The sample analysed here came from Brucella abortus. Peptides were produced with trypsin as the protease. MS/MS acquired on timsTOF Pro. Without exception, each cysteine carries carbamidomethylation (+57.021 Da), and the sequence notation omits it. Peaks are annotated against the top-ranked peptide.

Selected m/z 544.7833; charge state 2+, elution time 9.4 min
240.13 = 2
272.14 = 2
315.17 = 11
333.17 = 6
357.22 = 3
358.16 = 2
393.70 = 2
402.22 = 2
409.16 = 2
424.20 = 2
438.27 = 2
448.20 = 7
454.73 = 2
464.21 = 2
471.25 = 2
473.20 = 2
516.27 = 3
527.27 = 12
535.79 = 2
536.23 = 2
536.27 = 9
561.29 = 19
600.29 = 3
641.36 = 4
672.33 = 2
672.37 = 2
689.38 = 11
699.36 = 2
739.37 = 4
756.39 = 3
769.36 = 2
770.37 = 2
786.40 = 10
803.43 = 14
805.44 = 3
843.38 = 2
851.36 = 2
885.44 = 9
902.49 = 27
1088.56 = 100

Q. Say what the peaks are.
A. y3-H2O = 315.17 | y3 = 333.17 | KLD internal = 357.22 | LDE internal = 358.16 | y7-NH3 2+ = 393.70 | y7 2+ = 402.22 | y4 = 448.20 | EVNK internal = 471.25 | y9 2+ = 516.27 | p-H2O 2+ = 535.79 | p-NH3 2+ = 536.27 | y5 = 561.29 | b6 = 641.36 | y6-NH3 = 672.37 | y6 = 689.38 | b7-NH3 = 739.37 | b7 = 756.39 | y7-NH3 = 786.40 | y7 = 803.43 | b8 = 885.44 | y8 = 902.49 | p = 1088.56

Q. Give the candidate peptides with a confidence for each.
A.
  GEVNKLDEGK, firm

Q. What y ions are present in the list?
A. y3, y4, y5, y6, y7, y8 and y9.

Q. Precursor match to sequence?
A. Theoretical m/z = 544.7828, thus error = +1.0 ppm.